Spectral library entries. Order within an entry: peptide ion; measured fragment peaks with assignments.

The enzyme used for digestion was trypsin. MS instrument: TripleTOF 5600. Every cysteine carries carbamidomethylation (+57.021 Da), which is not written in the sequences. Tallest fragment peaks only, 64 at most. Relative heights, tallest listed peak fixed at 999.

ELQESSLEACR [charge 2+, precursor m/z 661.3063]
<peaks>
101.074, 298
129.070, 69
175.125, 137
184.133, 80
195.079, 80
197.126, 127
215.138, 336 "a2"
225.127, 232 "b2-H2O"
240.102, 114
241.084, 282
243.141, 195
258.110, 173 "internal-QE"
309.012, 160
335.150, 206 "y2"
353.181, 611 "b3-H2O"
354.177, 142
371.190, 205 "b3"
406.187, 454 "y3"
406.981, 114
482.236, 164
518.213, 161 "y4-NH3"
531.746, 110
535.231, 774 "y4"
599.379, 150
648.309, 298 "y5"
649.305, 370
717.327, 80 "y6-H2O"
735.344, 439 "y6"
736.345, 675
751.377, 124
770.362, 80 "b7-NH3"
787.381, 129 "b7"
818.355, 159
822.378, 713 "y7"
823.379, 999
855.400, 57
917.432, 80
933.427, 57
934.411, 263
951.416, 374 "y8"
952.425, 971
953.366, 84
1032.483, 92
1044.472, 61
1061.473, 228 "y9-H2O"
1062.453, 69 "y9-NH3"
1063.389, 92
1063.447, 145
1063.559, 57
1079.433, 57
1079.494, 92 "y9"
1080.470, 134
1080.478, 438
1322.607, 859
</peaks>
Match probability: 99%

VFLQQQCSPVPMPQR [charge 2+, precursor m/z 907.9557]
<peaks>
120.082, 19 "imm F"
175.115, 27
219.156, 61
226.118, 16 "internal-PQ"
240.098, 16
242.162, 19
247.144, 89 "b2"
257.122, 35 "internal-QQ"
303.179, 20 "y2"
339.161, 16
360.228, 39 "b3"
368.161, 31
377.251, 39
383.206, 31 "y3-NH3"
389.215, 40 "internal-FLQ"
400.228, 543 "y3"
401.226, 31
451.267, 16
452.242, 20
471.260, 16 "b4-NH3"
488.273, 47
498.270, 20 "internal-LQQQ"
531.277, 27 "y4"
611.282, 19
616.341, 47 "b5"
628.323, 999 "y5"
664.311, 19 "y11²⁺"
719.340, 27 "y12-H2O²⁺"
727.365, 31 "b6-NH3"
728.357, 54 "y12²⁺"
744.400, 19 "b6"
774.971, 16
784.886, 35 "y13²⁺"
824.441, 275 "y7"
828.358, 19
899.471, 28
904.449, 35 "b7"
905.095, 43
911.479, 173 "y8"
912.503, 23
973.459, 23 "b8-H2O"
991.462, 43 "b8"
1026.468, 16
1054.534, 12
1071.501, 214 "y9"
1072.490, 50
1088.507, 19 "b9"
1159.611, 23
1169.536, 39
1182.529, 27 "y10-NH3"
1187.589, 291 "b10"
1188.560, 35
1188.647, 27
1199.567, 138 "y10"
1310.620, 33 "y11-NH3"
1327.617, 153 "y11"
1328.569, 36
1328.649, 36
1387.631, 12
1415.675, 163 "b12"
1455.691, 50 "y12"
1456.651, 27
1568.800, 14
1640.747, 19
</peaks>
Match probability: 99%

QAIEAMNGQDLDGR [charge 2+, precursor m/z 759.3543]
<peaks>
102.050, 13
127.086, 13
155.083, 20
158.085, 20
172.110, 27 "a2"
182.090, 20 "b2-H2O"
183.074, 20 "b2-NH3"
186.097, 13
200.100, 34 "b2"
201.094, 20
232.144, 106 "y2"
243.124, 20
268.163, 60
295.182, 20 "b3-H2O"
296.163, 114 "b3-NH3"
313.190, 74 "b3"
314.170, 81 "internal-AIE"
347.173, 94 "y3"
385.213, 27
425.203, 67 "b4-NH3"
442.228, 47 "b4"
460.253, 61 "y4"
461.242, 34
496.239, 134 "b5-NH3"
500.215, 20
513.263, 20 "b5"
528.735, 20
575.281, 80 "y5"
576.347, 20
629.330, 20
660.295, 20
667.296, 20
697.322, 27
703.361, 20
712.336, 25
742.335, 25 "y7-H2O"
761.410, 27
857.369, 27 "y8-NH3"
857.418, 20
874.403, 117 "y8"
875.395, 157
926.391, 20 "b9-NH3"
1005.444, 175 "y9"
1006.430, 163
1058.463, 36 "b10"
1059.451, 15 "y10-NH3"
1059.515, 27
1060.488, 34
1076.478, 215 "y10"
1105.747, 20
1145.454, 14
1155.500, 20
1187.590, 20
1188.517, 33 "y11-NH3"
1202.797, 13
1205.510, 280 "y11"
1205.621, 14
1206.420, 27
1287.551, 20
1302.635, 17
1318.608, 81 "y12"
1319.585, 74
1499.689, 379
1517.697, 999 "precursor"
</peaks>
Match probability: 99%